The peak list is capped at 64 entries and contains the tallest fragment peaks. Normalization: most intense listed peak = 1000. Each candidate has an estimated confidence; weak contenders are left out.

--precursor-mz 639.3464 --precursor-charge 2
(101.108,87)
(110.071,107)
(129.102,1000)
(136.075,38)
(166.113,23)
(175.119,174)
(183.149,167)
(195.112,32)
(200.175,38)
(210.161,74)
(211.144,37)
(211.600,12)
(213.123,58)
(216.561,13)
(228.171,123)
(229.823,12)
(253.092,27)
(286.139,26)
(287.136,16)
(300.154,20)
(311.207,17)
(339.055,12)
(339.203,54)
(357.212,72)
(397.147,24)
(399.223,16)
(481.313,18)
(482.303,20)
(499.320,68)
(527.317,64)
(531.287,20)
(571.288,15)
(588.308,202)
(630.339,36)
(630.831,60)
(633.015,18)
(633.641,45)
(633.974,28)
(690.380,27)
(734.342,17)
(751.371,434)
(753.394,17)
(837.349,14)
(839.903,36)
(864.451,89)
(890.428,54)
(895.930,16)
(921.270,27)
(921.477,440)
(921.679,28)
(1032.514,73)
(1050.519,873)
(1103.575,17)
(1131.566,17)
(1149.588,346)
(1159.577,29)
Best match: KVEGIYGNIER (99%)
Mods: none
Elemental formula: C56H92N16O18
Theoretical neutral mass: 1276.6776 Da
Explained intensity: 66%
Source protein: Leucine dehydrogenase (BATR1942_10345, A0ABM5LYN3)
Residues: 309-319
Precursor neutral mass: 1276.678 Da
Order taken from the database: N8-E10
Ions assigned: 1050.52 (y9), 921.48 (y8), 751.37 (y6), 1149.59 (y10), 588.31 (y5), 175.12 (y1), 228.17 (b2), 864.45 (y7), 101.11 (a1), 210.16 (b2-H2O), 1032.51 (y9-H2O), 357.21 (b3), 499.32 (a5), 527.32 (b5), 630.83 (parent-NH3^2+), 339.20 (b3-H2O), 136.08 (imm Y), 200.18 (a2), 211.14 (b2-NH3), 630.34 (parent-H2O^2+), 690.38 (b6), 286.14 (internal-VEG), 531.29 (y4), 300.15 (internal-EGI), 1103.58 (b10), 1131.57 (y10-H2O), 734.34 (y6-NH3), 287.14 (y2-NH3), 399.22 (internal-VEGI), 571.29 (y5-NH3)

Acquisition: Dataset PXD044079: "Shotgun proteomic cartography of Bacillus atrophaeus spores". Sample species: Bacillus atrophaeus ATCC 9372. Sample conditions: strain: ATCC 9372; material: spores; extract: SDS-PAGE single band, trypsin digest. Protein digestion was performed with trypsin. The instrument was Q Exactive HF.